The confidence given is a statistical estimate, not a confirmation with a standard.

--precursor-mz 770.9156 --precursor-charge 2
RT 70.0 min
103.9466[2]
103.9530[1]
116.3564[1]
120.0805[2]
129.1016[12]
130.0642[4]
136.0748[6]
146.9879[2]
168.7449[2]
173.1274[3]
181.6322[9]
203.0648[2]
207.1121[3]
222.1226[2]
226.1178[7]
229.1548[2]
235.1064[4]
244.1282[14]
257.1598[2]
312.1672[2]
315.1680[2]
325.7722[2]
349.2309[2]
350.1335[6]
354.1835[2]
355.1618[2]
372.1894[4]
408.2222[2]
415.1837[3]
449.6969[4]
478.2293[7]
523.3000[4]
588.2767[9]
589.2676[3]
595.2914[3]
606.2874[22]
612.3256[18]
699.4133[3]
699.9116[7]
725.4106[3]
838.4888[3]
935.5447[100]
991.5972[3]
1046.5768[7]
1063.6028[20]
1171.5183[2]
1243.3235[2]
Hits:
- YADKQPIIPWGPR (99%)
Modifications: none; Chemical formula: C73H109N19O18; Monoisotopic mass: 1539.8198 Da; Precursor mass error: -2.0 ppm; Explained intensity: 75%; Cleavages seen: 7 of 12; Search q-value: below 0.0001; Precursor neutral mass: 1539.817 Da; Residues the ladder does not order: Y1-A2, P9-R13
Interpreted peaks: 612.3256 = y5, 725.4106 = y6, 838.4888 = y7, 935.5447 = y8, 1063.6028 = y9, 235.1064 = b2, 350.1335 = b3, 478.2293 = b4, 606.2874 = b5, 312.1672 = y3-NH3, 595.2914 = y5-NH3, 1046.5768 = y9-NH3, 588.2767 = b5-H2O, 589.2676 = b5-NH3, 207.1121 = a2, 226.1178 = internal-QP, 244.1282 = internal-DK, 257.1598 = internal-KQ, 315.1680 = internal-ADK, 372.1894 = internal-DKQ, 136.0748 = immonium Y

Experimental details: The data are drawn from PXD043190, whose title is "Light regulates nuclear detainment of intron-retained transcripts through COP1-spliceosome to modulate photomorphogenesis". The sample was obtained from Arabidopsis thaliana. Conditions of this sample: genotype: DCS2 overexpression (YFP tag); treatment: immunoprecipitation bait DCS2 (YFP tag). Peptides were produced with trypsin as the protease. These are HCD spectra acquired on Orbitrap Fusion.